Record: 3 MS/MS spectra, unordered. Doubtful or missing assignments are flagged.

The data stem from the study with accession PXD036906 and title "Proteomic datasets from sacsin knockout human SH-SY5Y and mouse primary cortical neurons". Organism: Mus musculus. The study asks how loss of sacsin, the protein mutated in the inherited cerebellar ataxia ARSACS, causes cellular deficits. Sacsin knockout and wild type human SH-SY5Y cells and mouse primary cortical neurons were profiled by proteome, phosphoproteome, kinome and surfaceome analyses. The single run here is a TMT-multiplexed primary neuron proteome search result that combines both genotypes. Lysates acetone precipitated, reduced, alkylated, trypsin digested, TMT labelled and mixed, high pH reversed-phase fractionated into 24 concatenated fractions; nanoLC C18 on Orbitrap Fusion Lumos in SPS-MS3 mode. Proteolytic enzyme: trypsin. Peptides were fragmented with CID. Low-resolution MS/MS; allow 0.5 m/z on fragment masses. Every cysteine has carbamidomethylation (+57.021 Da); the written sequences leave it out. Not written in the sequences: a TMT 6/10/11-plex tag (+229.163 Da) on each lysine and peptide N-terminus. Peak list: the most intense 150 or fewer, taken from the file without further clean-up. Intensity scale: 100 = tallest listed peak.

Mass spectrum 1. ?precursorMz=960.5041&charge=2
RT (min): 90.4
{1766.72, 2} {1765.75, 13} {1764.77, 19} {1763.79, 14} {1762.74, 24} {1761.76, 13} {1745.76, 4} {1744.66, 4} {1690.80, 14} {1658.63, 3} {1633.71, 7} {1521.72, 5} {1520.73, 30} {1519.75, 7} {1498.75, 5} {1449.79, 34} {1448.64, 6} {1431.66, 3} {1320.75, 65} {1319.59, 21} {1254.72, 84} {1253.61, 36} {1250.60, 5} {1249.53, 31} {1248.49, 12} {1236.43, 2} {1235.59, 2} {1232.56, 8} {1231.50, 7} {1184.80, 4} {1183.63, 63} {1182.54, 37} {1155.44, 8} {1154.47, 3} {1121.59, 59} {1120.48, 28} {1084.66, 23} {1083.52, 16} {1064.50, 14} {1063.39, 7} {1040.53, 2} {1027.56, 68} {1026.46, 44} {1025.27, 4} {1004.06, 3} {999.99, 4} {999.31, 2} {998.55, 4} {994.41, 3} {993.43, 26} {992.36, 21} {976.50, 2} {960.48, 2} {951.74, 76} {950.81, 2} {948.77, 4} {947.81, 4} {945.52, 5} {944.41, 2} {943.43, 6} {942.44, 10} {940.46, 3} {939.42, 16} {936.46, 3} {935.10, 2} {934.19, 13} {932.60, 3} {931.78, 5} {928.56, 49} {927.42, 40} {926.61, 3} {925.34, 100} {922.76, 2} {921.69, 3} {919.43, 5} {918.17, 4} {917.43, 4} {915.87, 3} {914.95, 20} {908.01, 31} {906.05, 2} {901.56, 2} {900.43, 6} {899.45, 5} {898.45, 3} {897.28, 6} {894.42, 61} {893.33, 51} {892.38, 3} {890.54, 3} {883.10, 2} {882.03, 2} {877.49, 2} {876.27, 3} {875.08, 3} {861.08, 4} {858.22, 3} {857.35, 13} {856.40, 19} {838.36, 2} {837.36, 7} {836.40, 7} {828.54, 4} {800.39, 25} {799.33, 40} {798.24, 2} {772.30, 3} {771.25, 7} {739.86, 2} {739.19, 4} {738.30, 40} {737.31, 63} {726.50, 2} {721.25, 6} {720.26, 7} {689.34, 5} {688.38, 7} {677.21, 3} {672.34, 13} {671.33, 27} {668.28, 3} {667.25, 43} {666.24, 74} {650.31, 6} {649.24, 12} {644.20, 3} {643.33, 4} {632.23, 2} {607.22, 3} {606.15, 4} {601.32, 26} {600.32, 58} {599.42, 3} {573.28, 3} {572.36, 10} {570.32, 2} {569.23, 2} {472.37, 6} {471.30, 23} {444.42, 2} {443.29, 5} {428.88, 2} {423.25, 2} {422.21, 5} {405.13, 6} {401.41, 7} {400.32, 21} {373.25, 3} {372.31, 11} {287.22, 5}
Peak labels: y3+ = 422.21; y4+ = 569.23; y5+ = 666.24; y6+ = 737.31; y7+ = 836.40; y8+ = 893.33; y9+ = 992.36; y10+ = 1063.39; y11+ = 1120.48; y12+ = 1248.49; y13+ = 1319.59; y14+ = 1448.64; b1+ = 287.22; b2+ = 400.32; b3+ = 471.30; b4+ = 600.32; b5+ = 671.33; b6+ = 799.33; b7+ = 856.40; b8+ = 927.42; b9+ = 1026.46; b10+ = 1083.52; b11+ = 1182.54; b12+ = 1253.61; y3-NH3+ = 405.13; y5-NH3+ = 649.24; y6-NH3+ = 720.26; y8-NH3+ = 876.27; y12-NH3+ = 1231.50; y14-NH3+ = 1431.66; b12-H2O+ = 1235.59; a2+ = 372.31; a3+ = 443.29; a4+ = 572.36; a5+ = 643.33; a8+ = 899.45; precursor-NH3++ = 951.74; b2+ 13C = 401.41; b3+ 13C = 472.37; b4+ 13C = 601.32; y5-NH3+ 13C = 650.31; y5+ 13C = 667.25; b5+ 13C = 672.34; b6+ 13C = 800.39; b7+ 13C = 857.35; b12-H2O+ 13C = 1236.43
Peptide call: GLAEAQGAVGVAPFCSR picked at isotope +1 - 55%; alternatively GLAEAQ(+0.98)GAVGVAPFCSR - 45%

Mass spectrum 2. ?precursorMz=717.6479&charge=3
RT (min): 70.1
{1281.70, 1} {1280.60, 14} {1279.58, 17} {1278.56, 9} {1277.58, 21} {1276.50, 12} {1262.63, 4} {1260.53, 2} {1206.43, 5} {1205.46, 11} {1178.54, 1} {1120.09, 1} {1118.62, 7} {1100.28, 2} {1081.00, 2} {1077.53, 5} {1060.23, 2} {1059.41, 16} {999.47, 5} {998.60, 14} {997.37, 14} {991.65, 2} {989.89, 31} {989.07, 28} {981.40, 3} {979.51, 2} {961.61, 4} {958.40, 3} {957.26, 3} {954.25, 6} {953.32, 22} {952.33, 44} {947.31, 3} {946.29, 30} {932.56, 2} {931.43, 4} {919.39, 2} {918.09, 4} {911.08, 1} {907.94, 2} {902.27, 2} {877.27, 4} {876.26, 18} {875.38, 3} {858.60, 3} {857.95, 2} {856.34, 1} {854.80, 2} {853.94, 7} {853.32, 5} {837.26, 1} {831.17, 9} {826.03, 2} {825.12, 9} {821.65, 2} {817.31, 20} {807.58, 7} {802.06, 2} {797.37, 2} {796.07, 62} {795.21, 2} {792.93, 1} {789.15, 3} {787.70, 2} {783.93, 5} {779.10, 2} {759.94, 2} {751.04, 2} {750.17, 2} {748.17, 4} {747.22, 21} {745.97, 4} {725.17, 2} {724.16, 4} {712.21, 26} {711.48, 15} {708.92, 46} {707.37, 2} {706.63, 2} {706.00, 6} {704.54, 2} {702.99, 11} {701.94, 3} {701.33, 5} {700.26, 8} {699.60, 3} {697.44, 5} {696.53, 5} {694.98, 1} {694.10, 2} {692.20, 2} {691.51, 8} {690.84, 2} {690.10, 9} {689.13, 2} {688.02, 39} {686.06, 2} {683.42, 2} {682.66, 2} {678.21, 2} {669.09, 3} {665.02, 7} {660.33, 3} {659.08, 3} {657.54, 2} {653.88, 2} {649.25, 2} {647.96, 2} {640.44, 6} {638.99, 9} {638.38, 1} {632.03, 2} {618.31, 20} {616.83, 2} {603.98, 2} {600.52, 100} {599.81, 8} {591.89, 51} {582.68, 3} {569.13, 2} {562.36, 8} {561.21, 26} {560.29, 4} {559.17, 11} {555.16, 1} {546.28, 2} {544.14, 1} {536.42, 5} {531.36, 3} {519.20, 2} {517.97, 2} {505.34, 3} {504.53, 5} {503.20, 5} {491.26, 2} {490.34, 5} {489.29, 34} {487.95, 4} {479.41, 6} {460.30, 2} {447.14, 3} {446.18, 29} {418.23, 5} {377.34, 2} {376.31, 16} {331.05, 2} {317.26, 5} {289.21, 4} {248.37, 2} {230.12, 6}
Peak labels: y2+ = 289.21; y4+ = 503.20; y9++ = 600.52; y12++ = 796.07; y13++ = 853.32; b2+ = 446.18; b3+ = 561.21; b4+ = 724.16; b6+ = 952.33; b11++ = 825.12; b14++ = 989.07; a2+ = 418.23; b2+ 13C = 447.14; b3+ 13C = 562.36; b4+ 13C = 725.17; b6+ 13C = 953.32
Peptide call: TDDYLDQPCCETINR and a sodium ion in place of a proton (+21.982 Da), position not fixed by the fragments - 90%
Protein's organism: Mus musculus

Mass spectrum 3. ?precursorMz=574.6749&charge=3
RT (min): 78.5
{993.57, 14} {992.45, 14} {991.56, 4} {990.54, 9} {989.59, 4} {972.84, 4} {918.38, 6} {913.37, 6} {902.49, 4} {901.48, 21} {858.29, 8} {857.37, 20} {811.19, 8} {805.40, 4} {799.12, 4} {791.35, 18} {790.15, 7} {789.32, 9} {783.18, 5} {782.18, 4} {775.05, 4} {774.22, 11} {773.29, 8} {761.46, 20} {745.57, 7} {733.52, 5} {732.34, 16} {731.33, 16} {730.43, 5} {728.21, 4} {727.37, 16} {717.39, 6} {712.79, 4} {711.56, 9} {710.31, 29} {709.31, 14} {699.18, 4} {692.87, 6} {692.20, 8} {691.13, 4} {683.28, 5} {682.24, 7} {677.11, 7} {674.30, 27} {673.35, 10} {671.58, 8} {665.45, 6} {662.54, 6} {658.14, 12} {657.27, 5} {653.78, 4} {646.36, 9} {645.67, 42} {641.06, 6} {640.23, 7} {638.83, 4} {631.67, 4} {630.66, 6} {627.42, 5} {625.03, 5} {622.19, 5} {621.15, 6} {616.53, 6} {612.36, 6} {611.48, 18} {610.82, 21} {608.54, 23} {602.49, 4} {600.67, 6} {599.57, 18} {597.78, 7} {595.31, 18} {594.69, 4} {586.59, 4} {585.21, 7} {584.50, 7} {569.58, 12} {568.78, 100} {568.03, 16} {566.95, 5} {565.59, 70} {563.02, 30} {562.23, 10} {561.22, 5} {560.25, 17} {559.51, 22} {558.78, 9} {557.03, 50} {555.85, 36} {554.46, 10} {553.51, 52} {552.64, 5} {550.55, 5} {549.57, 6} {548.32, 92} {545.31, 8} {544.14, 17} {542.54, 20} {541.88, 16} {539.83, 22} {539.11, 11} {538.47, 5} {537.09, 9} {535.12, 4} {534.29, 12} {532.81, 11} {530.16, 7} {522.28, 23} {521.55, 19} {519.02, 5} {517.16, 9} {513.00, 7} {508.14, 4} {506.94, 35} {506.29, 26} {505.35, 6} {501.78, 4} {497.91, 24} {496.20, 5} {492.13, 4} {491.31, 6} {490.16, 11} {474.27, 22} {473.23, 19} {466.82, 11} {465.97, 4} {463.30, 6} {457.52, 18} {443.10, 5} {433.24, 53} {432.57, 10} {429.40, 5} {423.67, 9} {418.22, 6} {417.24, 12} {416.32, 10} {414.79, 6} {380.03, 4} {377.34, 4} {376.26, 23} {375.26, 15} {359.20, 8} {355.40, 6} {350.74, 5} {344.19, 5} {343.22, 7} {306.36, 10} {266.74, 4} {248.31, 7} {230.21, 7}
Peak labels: y3+ = 375.26; y4+ = 474.27; y6+ = 710.31; y7+ = 857.37; y8++ = 497.91; y9++ = 548.32; b5+ = 727.37; b6++ = 433.24; b7++ = 506.29; b8++ = 555.85; b12++ = 774.22; b11++ or b5-H2O+ = 709.31; b5+ 13C = 728.21; y7+ 13C = 858.29
Peptide call: ALVITHFVHVAER picked at isotope +1 - 99%
Theoretical neutral mass: 1719.9987 Da; Protein's organism: Mus musculus